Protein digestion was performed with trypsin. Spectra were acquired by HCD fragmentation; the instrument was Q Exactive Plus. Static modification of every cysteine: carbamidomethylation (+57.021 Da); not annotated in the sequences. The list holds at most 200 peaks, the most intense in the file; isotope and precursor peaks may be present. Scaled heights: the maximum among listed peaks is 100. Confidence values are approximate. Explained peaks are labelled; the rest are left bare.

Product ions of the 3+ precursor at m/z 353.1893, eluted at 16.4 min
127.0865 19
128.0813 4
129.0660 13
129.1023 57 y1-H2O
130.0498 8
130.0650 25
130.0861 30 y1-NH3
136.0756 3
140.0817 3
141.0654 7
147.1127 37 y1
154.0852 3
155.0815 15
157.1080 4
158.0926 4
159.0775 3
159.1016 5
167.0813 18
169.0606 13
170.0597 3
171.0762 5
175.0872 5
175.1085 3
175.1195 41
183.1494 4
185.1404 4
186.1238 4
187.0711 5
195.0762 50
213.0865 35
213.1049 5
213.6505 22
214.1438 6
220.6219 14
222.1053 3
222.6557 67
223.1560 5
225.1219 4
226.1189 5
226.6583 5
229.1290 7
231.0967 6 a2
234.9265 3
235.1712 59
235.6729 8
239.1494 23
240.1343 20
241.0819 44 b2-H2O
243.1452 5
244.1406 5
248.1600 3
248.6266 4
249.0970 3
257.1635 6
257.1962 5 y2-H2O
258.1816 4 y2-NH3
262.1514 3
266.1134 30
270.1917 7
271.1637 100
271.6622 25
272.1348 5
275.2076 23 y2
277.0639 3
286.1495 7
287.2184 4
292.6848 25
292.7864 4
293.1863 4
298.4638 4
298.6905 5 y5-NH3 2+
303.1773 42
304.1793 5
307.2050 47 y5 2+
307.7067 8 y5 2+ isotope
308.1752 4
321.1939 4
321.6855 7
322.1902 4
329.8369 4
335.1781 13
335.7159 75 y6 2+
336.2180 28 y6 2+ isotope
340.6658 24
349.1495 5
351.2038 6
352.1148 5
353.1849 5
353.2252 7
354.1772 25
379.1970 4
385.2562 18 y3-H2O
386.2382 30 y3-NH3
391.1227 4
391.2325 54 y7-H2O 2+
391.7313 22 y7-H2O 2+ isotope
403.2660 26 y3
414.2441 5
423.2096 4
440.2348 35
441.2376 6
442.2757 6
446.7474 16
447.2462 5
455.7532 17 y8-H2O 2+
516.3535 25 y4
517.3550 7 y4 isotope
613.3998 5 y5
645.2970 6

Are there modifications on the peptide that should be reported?
No, there is none to report.

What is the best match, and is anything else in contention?
EEEGPLQKK, confident, 99%

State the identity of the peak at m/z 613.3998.
The signal at m/z 613.3998 is annotated y5: the last 5 residues (PLQKK), charge 1+.

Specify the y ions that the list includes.
y1, y2, y3, y4, y5 and y6.